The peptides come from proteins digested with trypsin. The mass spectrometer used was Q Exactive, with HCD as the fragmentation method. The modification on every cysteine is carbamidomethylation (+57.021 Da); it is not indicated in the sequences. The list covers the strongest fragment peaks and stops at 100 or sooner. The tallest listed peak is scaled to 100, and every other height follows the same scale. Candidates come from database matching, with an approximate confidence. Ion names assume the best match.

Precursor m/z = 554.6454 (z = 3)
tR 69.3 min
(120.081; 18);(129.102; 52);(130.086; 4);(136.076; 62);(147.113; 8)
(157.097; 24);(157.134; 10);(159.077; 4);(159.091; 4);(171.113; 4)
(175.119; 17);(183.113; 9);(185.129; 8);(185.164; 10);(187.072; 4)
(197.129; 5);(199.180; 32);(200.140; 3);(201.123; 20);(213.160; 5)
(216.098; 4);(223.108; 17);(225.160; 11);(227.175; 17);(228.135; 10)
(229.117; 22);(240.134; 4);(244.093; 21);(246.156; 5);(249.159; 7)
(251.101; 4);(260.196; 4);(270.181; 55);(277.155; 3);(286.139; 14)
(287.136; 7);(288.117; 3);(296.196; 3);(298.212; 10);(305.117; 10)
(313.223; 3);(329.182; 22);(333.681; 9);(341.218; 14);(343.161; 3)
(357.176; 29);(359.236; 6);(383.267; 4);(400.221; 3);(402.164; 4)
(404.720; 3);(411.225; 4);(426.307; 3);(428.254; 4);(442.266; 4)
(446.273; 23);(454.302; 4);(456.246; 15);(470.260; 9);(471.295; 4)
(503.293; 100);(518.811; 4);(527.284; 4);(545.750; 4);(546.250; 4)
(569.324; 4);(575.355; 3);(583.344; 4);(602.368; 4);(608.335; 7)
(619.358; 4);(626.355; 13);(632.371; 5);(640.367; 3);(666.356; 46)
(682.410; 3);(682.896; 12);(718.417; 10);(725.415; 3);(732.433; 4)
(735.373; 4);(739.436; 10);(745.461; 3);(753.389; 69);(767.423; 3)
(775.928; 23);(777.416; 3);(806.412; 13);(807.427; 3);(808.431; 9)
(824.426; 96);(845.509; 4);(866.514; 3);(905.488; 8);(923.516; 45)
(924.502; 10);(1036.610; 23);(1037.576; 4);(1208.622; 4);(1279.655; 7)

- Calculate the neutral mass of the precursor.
  Result 1660.914 Da; calc: (m/z − 1.00728) × 3.

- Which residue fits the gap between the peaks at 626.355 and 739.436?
  Subtraction gives 113.081, which matches the residue mass of leucine or isoleucine (L/I) (113.084).

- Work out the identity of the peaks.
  [(129.102, "a2"), (136.076, "imm Y"), (157.097, "b2"), (157.134, "internal IA-CO"), (159.077, "internal AS"), (171.113, "internal VA"), (175.119, "y1"), (183.113, "internal SL-H2O"), (185.129, "internal IA"), (185.164, "internal VL-CO"), (199.180, "internal LI-CO"), (201.123, "internal SL"), (213.160, "internal VL"), (223.108, "internal SY-CO"), (227.175, "internal LI"), (229.117, "internal DL"), (244.093, "internal AGD"), (246.156, "y2"), (251.101, "internal SY"), (270.181, "b3"), (286.139, "internal GDL"), (298.212, "internal LIA"), (329.182, "internal GSLA"), (333.681, "y6^2"), (357.176, "internal IAGD"), (383.267, "b4"), (426.307, "a5"), (446.273, "y4"), (454.302, "b5"), (503.293, "y5"), (608.335, "b7-H2O"), (626.355, "b7"), (666.356, "y6"), (735.373, "y7-H2O"), (739.436, "b8"), (753.389, "y7"), (806.412, "y8-H2O"), (824.426, "y8"), (905.488, "y9-H2O"), (1208.622, "y12"), (1279.655, "y13")]

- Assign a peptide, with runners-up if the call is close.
  GVLIAGDLVASYGSLAR
Reliability: 0.99
Other possibilities: none in contention

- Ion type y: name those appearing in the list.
  y1, y2, y4, y5, y6, y7, y8, y12 and y13.

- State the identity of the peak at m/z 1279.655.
  Peak at m/z 1279.655, assigned y13: the last 13 residues (AGDLVASYGSLAR), charge 1+.

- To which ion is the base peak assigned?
  You are looking at y5 at m/z 503.293, which corresponds to the last 5 residues (GSLAR), charge 1+.

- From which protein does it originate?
  Proteasome subunit beta (PSYICH_LOCUS11478, A0A9P0GIV4), residues 57 to 73.